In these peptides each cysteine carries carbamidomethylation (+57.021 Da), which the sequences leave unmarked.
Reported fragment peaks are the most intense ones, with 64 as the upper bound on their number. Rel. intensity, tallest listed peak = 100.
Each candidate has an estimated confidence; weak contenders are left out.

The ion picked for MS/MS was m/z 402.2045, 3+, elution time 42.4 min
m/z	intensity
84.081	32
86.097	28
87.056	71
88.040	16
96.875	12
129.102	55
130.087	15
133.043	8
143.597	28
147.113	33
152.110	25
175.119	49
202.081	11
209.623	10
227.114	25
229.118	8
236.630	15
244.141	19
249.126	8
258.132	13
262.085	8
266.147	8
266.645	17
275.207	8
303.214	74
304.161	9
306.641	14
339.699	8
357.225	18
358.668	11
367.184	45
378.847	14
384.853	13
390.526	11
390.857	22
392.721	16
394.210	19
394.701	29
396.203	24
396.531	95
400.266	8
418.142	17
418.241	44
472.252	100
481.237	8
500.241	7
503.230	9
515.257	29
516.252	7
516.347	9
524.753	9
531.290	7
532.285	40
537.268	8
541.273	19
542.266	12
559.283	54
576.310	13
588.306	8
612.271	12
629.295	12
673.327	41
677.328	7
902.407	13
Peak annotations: y1 +R 175.12 | y2 +K 303.21 | y2²⁺ 152.11 | y3 +D 418.24 | y3²⁺ 209.62 | y4 +N 532.29 | y4²⁺ 266.65 | y6²⁺ +SN 367.18 | y8²⁺ +LD 481.24 | b2 +SR 244.14 | b3 +L 357.23 | b4 +D 472.25 | b4²⁺ 236.63 | b5 +S 559.28 | b6 +N 673.33 | y2-NH3²⁺ 143.60 | y4-NH3 515.26 | y4-NH3²⁺ 258.13 | y5-NH3 629.30 | y6-NH3²⁺ 358.67 | b2-NH3 227.11 | b5-H2O 541.27 | a5 531.29 | precursor-H2O³⁺ 396.20 | precursor-NH3³⁺ 396.53 | internal SN 202.08 | internal LD 229.12 | Imm-K-NH3 84.08 | Imm-L/I 86.10 | Imm-N 87.06 | Imm-D 88.04
Candidate: SRLDSNNDKR [0.90]
Modifications: none | Monoisotopic mass: 1203.5956 Da | Explained intensity: 69%

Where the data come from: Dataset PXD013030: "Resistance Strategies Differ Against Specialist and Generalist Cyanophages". Cleavage enzyme: trypsin. The peptide ions were fragmented by HCD; the mass spectrometer was Q Exactive.